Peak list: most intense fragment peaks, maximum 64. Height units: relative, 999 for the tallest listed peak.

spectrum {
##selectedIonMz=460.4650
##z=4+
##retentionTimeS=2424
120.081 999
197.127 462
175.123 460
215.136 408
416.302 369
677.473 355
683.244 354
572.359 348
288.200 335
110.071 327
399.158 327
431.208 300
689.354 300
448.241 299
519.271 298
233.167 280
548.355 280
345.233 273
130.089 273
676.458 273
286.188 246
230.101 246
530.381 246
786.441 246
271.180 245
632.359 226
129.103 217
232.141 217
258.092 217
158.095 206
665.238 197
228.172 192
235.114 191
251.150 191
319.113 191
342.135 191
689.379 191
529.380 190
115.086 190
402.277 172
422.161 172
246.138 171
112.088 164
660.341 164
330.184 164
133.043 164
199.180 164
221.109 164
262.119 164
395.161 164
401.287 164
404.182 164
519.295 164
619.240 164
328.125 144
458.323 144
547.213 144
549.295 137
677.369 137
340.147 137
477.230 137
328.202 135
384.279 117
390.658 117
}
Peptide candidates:
#1 M[Oxidation]HHTC[Carbamidomethyl]PC[Carbamidomethyl]LPGLAC[Carbamidomethyl]LR (confidence 0.98)
Mods: oxidation on M1, carbamidomethylation on C5, carbamidomethylation on C7 and carbamidomethylation on C13
Elemental formula: C75H123N25O21S4
Precursor mass error: +5.5 ppm
Intensity explained: 26%
Backbone bonds with an ion: 8 of 14
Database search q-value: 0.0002
Species: Mus musculus
Measured neutral mass: 1837.831 Da
What each peak is:
110.07,Imm-H
112.09,Imm-R-17
133.04,Imm-C(cam)
158.10,y1-17
271.18,y2-17
288.20,y2
422.16,b3
431.21,y3-17
448.24,y3
519.27,y4
619.24,b5-64
632.36,y5
665.24,b5-18
683.24,b5
689.38,y6
786.44,y7

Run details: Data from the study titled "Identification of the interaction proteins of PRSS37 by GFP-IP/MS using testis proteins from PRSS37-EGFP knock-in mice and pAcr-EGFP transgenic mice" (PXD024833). The origin of the sample is Mus musculus. Sample details: material: testis; genotype: PRSS37-EGFP knock-in heterozygous; extract: anti-GFP immunoprecipitation. The enzyme used for digestion was trypsin. The peptides were measured on TripleTOF 5600.